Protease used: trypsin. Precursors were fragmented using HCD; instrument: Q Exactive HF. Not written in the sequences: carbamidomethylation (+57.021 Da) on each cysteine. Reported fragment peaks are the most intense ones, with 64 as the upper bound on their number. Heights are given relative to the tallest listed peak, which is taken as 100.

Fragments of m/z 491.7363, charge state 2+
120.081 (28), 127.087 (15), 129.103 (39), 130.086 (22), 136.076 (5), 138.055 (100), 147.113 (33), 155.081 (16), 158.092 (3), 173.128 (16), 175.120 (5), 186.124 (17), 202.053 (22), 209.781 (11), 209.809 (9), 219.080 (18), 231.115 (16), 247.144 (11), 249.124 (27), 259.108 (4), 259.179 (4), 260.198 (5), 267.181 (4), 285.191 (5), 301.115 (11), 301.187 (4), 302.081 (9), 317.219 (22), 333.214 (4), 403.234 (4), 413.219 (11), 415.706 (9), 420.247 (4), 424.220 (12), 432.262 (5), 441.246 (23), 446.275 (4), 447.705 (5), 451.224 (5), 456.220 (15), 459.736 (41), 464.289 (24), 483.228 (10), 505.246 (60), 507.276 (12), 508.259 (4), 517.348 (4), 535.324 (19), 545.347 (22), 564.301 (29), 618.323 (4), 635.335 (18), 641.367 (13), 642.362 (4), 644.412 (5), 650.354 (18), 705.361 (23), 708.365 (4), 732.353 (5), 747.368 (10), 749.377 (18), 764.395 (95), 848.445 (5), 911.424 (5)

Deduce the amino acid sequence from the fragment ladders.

With m/z 491.7363 and charge 2+, the precursor has a neutral mass of 981.458 Da.

Stepping through the y ions from the C-terminus, beginning from water plus a proton (19.018):
y1 147.113: +128.095 = K
y2 260.198: +113.085 = L/I
y3 317.219: +57.021 = G
y4 464.289: +147.070 = F
y5 535.324: +71.035 = A
y6 650.354: +115.030 = D
y7 764.395: +114.041 = N
y8 911.424: +147.029 = M(+15.99)
Gap from the last y ion to MH+: 71.04 = A

The match is AM[+15.9949]NDAFGIK (calculated mass 981.459 Da). The masses do not tell L from I, so that choice is not read from the ladders.

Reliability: firm, 99%
Fragment matches: 120.081 -> F immonium, 129.103 -> y1-H2O, 130.086 -> y1-NH3, 147.113 -> y1, 155.081 -> b2-CH4SO, 219.080 -> b2, 260.198 -> y2, 301.115 -> NDA internal, 317.219 -> y3, 424.220 -> y8-CH4SO(2+), 446.275 -> y4-H2O, 447.705 -> y8-NH3(2+), 456.220 -> y8(2+), 459.736 -> parent-CH4SO(2+), 464.289 -> y4, 483.228 -> parent-NH3(2+), 535.324 -> y5, 650.354 -> y6, 747.368 -> y7-NH3, 764.395 -> y7, 911.424 -> y8